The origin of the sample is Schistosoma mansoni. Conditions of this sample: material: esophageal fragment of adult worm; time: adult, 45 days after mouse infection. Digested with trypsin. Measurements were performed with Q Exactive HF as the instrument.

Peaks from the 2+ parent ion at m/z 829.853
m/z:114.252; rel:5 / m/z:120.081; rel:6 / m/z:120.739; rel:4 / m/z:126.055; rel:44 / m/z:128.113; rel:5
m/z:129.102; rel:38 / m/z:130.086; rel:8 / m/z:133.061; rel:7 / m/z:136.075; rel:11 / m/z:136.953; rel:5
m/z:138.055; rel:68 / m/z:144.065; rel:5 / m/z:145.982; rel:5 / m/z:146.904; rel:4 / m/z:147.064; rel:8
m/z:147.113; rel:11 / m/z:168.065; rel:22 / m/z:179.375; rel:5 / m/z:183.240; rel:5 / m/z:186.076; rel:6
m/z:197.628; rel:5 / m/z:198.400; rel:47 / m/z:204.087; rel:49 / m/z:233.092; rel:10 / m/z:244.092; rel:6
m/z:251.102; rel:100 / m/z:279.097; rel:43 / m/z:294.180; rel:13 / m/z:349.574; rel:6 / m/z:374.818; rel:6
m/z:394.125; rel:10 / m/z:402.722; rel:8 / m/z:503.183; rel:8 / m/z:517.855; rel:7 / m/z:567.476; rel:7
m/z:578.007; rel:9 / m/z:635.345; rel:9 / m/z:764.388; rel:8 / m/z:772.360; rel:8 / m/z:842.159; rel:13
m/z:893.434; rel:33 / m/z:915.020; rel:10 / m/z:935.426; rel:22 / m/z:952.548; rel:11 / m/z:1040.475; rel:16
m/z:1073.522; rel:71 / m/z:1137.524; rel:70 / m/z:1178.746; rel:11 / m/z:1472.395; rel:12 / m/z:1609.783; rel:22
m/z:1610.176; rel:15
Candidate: DYDQPM(+15.99)EENVQFK
Posterior probability: 99%
Other candidates: nothing close
Modifications: oxidation on M6
Formula: C71H103N17O27S
Intensity explained: 49%
Observed mass: 1657.691 Da
Order taken from the database: D1-Y2, N9-Q11
Assigned peaks:
147.113: y1
294.180: y2
635.345: y5
764.388: y6
893.434: y7
1040.475: y8
1137.524: y9
279.097: b2
394.125: b3
129.102: y1-H2O
130.086: y1-NH3
1073.522: y9-CH4SO
251.102: a2
503.183: internal-PM(+15.99)EE
120.081: imm. F
136.075: imm. Y